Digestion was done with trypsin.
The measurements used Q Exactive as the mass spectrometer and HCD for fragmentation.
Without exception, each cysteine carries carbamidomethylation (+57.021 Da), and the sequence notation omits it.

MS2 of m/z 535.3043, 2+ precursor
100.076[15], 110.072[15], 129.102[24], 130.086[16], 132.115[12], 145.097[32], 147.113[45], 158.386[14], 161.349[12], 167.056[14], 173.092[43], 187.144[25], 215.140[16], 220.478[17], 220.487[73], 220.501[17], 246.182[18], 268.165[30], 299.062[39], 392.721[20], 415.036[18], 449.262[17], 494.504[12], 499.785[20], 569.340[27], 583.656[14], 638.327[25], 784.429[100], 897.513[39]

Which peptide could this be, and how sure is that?
1. ATISQHSVVK (near certain)

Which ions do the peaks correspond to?
m/z 147.11: y1
m/z 246.18: y2
m/z 569.34: y5
m/z 784.43: y7
m/z 392.72: y7 2+
m/z 897.51: y8
m/z 449.26: y8 2+
m/z 499.79: y9 2+
m/z 173.09: b2
m/z 638.33: b6
m/z 129.10: y1-H2O
m/z 130.09: y1-NH3
m/z 268.17: b3-H2O
m/z 145.10: a2
m/z 187.14: internal-TI-CO
m/z 215.14: internal-TI
m/z 110.07: imm H

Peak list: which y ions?
y1, y2, y5, y7, y8 and y9.

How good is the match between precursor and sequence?
The calculated m/z is 535.3037, so the error is +1.2 ppm.